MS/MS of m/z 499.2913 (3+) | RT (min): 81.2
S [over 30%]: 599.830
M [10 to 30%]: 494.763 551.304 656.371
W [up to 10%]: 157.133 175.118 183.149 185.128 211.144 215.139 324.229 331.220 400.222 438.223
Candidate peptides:
  ALLPLLQAETDRR [99%]
PTMs: none; Calculated mass: 1494.8518 Da; Explained intensity: 97%; Bond coverage: 7 of 12; Source protein: NADH dehydrogenase [ubiquinone] 1 alpha subcomplex subunit 13 (NDUFA13, Q9P0J0); Location: 70-82; Species: Homo sapiens; Peptide ends: one end was not made by the enzyme
Labelled peaks: y10(2+) (599.830), y11(2+) (656.371), y8(2+) (494.763), y9(2+) (551.304), y2 (331.220), a2 (157.133), b2 (185.128), y10(3+) (400.222), int. LP (211.144), int. LP-CO (183.149), y1 (175.118), y7(2+) (438.223), int. LLP (324.229)

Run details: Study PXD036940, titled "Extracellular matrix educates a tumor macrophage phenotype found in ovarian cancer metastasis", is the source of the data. Material from Homo sapiens was analysed. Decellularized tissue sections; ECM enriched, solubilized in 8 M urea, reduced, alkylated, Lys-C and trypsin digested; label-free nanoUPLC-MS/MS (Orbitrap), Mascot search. Experimental condition: clinical group: ovarian cancer metastasis; extract: ECM enrichment, urea solubilization, trypsin digest. Protease for the digest: trypsin. Recorded on Q Exactive.